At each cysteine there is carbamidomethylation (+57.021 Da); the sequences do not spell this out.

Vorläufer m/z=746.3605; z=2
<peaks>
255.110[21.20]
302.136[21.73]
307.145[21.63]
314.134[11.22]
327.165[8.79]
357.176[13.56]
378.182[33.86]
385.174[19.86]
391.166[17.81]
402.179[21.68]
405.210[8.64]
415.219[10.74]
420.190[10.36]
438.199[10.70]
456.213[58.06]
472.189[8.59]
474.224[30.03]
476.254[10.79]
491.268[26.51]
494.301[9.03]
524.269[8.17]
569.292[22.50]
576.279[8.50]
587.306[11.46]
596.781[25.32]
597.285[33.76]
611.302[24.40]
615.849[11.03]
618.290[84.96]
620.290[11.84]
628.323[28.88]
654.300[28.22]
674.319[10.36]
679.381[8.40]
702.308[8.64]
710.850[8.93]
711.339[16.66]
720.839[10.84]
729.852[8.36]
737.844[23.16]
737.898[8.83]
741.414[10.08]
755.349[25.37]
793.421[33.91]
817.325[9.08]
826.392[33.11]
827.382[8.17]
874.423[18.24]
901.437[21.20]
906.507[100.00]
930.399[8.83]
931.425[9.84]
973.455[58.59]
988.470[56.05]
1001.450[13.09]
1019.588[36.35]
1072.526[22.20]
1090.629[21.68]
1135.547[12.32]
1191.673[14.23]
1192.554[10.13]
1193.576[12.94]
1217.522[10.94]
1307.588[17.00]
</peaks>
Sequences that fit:
- ALN(deam)GFSCLHIACK 99%
Modifications: deamidation on N3
Chemical formula: C64H102N18O19S2
Monoisotopic mass: 1490.7010 Da
Mass error: +3.6 ppm
Matched intensity: 35%
Backbone bonds with an ion: 11 of 12
Residues the ladder does not order: C12-K13
Peak labels:
mz,ion
973.46,a9
988.47,y8
378.18,y3
597.29,y10²⁺ iso1
628.32,y5
654.30,y11²⁺
491.27,y4
596.78,y10²⁺
611.30,y5-NH3
737.84,precursor-NH3²⁺
307.15,y2
901.44,y7
1307.59,y11
357.18,b4
1001.45,b9
1135.55,y9
1192.55,y10
741.41,y6
710.85,y12²⁺
524.27,internal CLHI

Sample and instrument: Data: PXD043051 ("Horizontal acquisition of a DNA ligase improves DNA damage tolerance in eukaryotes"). The analysed material came from Adineta vaga. Sample details: material: whole animal soluble protein extract. The peptides come from proteins digested with trypsin. The experiment used timsTOF Pro as its mass spectrometer.